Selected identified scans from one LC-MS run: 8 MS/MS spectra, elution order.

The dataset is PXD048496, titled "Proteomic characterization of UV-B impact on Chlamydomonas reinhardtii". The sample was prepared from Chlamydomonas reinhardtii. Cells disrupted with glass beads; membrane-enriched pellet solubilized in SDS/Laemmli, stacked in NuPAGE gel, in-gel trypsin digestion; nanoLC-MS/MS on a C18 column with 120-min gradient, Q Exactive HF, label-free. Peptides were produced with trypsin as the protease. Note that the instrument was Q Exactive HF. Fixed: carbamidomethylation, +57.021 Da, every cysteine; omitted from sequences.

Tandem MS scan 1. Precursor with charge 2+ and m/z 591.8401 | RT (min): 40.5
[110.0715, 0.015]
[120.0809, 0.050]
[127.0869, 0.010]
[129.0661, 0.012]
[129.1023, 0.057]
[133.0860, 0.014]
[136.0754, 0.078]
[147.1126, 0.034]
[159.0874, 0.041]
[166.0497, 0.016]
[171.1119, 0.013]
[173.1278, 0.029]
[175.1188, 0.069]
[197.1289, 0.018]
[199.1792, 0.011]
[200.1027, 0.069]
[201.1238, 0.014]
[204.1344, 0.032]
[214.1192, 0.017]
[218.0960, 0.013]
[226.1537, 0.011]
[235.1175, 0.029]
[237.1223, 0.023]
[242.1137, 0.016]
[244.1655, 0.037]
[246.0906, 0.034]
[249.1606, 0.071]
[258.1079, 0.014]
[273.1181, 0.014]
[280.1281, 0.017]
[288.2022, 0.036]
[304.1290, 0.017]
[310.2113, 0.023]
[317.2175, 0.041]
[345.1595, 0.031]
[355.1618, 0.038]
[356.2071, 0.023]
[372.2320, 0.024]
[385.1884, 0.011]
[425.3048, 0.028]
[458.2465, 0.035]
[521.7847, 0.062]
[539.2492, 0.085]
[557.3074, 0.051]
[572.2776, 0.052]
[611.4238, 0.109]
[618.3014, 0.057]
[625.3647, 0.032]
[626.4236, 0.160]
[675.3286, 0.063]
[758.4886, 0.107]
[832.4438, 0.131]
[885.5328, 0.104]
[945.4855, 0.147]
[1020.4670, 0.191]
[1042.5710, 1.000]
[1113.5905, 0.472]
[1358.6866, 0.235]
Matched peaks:
147.1126	y_1
204.1344	y_2
317.2175	y_3
626.4236	y_6
885.5328	y_9
355.1618	b_4
129.1023	y_1-H2O
280.1281	b_3-H2O
539.2492	b_6-H2O
Candidates:
- (pyro)-QSVGTTPVILGK (very likely)
Order not shown by the fragments: Q1-V3, P7-I9

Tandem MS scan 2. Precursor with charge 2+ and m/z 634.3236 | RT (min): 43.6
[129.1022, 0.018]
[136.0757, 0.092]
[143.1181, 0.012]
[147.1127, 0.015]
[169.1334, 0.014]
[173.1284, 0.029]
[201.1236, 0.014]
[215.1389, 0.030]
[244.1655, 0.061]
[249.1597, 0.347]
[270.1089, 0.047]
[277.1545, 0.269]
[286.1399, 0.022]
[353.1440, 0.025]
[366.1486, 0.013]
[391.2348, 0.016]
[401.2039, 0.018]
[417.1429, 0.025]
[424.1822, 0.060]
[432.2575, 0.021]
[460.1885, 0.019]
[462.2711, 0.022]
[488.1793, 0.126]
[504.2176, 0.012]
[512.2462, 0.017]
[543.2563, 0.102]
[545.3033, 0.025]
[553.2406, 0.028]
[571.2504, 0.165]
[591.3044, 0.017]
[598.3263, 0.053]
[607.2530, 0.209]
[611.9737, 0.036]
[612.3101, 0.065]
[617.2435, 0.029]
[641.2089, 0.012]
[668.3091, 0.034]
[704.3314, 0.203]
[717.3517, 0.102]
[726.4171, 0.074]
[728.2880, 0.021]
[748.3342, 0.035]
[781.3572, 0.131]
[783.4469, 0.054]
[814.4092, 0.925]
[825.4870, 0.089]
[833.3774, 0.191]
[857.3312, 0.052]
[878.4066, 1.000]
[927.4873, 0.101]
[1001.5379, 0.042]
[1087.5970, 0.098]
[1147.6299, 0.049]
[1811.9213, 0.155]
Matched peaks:
147.1127	y_1
244.1655	y_2
391.2348	y_3
462.2711	y_4
781.3572	y_7
878.4066	y_8
277.1545	b_2
129.1022	y_1-H2O
717.3517	y_7-CH4SO
814.4092	y_8-CH4SO
927.4873	y_9-CH4SO
249.1597	a_2
270.1089	internal PGD
366.1486	internal M(ox)AF
417.1429	internal PGDM(ox)
488.1793	internal PGDM(ox)A
136.0757	immonium Y
Candidates:
- LYIPGDM(ox)AFPK (near certain)
Order not shown by the fragments: L1-Y2, G5-M7

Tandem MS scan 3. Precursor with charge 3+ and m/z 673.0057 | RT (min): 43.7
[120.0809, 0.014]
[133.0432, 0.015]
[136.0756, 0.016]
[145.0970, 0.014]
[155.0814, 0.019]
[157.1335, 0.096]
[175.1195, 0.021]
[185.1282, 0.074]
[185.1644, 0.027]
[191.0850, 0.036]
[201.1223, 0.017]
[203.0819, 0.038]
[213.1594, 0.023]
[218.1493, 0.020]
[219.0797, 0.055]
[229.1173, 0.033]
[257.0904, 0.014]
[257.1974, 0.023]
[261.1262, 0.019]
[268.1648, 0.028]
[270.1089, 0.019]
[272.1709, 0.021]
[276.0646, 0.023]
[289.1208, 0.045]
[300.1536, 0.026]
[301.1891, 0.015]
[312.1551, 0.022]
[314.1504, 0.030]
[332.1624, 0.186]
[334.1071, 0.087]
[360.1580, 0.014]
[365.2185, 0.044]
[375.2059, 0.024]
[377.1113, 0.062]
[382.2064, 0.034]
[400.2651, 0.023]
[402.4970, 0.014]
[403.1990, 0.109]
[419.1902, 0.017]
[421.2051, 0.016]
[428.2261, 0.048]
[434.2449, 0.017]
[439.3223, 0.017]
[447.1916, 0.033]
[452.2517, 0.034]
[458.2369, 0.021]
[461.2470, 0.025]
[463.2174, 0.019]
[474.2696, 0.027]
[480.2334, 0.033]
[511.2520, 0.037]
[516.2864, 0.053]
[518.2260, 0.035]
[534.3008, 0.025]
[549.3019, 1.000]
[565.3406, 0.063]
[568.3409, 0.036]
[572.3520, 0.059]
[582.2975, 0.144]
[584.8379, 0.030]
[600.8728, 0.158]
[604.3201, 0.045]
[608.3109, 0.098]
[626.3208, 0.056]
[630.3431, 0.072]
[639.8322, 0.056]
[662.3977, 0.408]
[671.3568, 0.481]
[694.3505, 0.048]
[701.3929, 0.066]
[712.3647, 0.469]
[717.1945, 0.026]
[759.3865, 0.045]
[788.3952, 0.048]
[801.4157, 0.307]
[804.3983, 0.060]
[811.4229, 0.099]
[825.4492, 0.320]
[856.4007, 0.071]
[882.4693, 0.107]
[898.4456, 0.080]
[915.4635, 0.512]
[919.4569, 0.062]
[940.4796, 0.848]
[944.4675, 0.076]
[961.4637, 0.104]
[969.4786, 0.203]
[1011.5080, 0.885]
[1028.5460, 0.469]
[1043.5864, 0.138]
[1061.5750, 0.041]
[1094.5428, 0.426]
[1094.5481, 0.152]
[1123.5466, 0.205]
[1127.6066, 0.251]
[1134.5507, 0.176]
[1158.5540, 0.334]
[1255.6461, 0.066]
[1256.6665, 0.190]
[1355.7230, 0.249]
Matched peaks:
175.1195	y_1
272.1709	y_2
400.2651	y_3
572.3520	y_5
801.4157	y_8
915.4635	y_9
458.2369	y_9++
1028.5460	y_10
1127.6066	y_11
1256.6665	y_12
1355.7230	y_13
898.4456	y_9-NH3
1011.5080	y_10-NH3
155.0814	b_2-H2O
145.0970	a_2
301.1891	internal ATK
377.1113	internal TCD
133.0432	immonium C(cam)
Candidates:
- ATCDTIVEVLNGGDATKPR (near certain)
Order not shown by the fragments: A1-I6, G12-D14, A15-T16
Probable co-eluting peptide: AIM(ox)ADLYPSFAK [z=2] - b_2 185.1282, y_2 218.1493, b_3 332.1624, y_3 365.2185, b_4 403.1990, y_4 452.2517, b_5 518.2260, y_5 549.3019, y_6 712.3647, y_7 825.4492, y_8 940.4796, y_10 1158.5540

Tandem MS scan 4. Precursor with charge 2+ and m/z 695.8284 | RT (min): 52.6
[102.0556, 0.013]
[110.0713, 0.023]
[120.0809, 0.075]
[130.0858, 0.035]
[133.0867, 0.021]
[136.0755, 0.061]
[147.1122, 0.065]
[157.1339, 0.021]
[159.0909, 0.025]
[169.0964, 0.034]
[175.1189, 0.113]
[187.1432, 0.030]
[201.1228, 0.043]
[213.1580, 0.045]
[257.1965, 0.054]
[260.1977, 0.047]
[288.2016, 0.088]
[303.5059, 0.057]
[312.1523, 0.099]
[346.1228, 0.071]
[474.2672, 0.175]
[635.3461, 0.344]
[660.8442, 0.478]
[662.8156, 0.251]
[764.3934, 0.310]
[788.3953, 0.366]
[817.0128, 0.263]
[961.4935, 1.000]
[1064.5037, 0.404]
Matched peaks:
175.1189	y_1
288.2016	y_2
635.3461	y_5
764.3934	y_6
312.1523	b_3
346.1228	internal TED
102.0556	immonium E
120.0809	immonium F
Candidates:
- (pyro)-QVTEDAEFAELR (very likely)
Order not shown by the fragments: Q1-T3, E4-A6, F8-E10

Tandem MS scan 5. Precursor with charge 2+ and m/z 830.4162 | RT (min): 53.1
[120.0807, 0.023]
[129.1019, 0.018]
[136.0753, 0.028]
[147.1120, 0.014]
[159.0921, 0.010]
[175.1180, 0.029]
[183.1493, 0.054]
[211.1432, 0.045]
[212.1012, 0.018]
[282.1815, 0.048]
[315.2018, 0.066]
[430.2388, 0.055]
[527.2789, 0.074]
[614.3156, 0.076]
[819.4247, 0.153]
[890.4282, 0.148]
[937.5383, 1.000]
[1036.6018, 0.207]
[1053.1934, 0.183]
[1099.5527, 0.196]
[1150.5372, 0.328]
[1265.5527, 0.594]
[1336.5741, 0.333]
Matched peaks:
175.1180	y_1
430.2388	y_4
819.4247	y_7
1150.5372	y_10
1265.5527	y_11
211.1432	b_2
183.1493	a_2
282.1815	internal PLA
120.0807	immonium F
Candidates:
- LPLADSEDEFLASPR (very likely)
Order not shown by the fragments: L1-P2, L3-A4, S6-D8, E9-L11, A12-P14

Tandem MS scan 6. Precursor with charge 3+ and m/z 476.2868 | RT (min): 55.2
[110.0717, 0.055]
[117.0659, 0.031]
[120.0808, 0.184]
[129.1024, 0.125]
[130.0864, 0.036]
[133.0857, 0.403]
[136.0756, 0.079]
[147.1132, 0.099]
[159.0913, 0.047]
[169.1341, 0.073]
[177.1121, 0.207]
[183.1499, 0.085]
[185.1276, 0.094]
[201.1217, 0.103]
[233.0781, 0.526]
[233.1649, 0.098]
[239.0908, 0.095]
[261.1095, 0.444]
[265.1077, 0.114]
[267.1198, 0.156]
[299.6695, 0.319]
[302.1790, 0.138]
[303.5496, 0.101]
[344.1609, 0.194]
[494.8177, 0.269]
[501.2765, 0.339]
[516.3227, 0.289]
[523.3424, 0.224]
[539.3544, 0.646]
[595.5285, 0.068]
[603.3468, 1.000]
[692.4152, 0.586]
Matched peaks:
147.1132	y_1
603.3468	y_5
302.1790	y_5++
501.2765	b_5
129.1024	y_1-H2O
130.0864	y_1-NH3
539.3544	y_5-CH4SO
117.0659	a_2
344.1609	internal PVM(ox)
Candidates:
- GSSIRIPLPVM(ox)LK (very likely)
Order not shown by the fragments: G1-R5, I6-L8, P9-L12

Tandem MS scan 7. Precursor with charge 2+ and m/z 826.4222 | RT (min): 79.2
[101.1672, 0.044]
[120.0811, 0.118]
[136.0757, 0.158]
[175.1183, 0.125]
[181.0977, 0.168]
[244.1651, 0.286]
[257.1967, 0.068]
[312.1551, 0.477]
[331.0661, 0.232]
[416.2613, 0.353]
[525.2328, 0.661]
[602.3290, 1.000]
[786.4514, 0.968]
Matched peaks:
175.1183	y_1
416.2613	y_3
602.3290	y_5
786.4514	y_7
525.2328	b_5
312.1551	a_3
Candidates:
- (pyro)-QDIQGLNNAIADLQR (very likely)
Order not shown by the fragments: Q1-G5, L6-N8, A9-I10, A11-D12, L13-Q14

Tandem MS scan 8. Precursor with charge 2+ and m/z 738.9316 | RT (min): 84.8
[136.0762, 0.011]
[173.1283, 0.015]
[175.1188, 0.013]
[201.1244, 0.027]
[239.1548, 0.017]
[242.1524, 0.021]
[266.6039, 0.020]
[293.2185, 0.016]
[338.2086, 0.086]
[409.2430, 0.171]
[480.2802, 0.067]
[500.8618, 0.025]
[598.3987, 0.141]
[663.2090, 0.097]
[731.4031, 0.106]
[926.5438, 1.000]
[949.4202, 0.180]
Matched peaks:
175.1188	y_1
926.5438	y_10
338.2086	b_3
409.2430	b_4
480.2802	b_5
Candidates:
- (pyro)-QLLAAAPLGTAAALGR (very likely)
Order not shown by the fragments: Q1-L3, P7-G15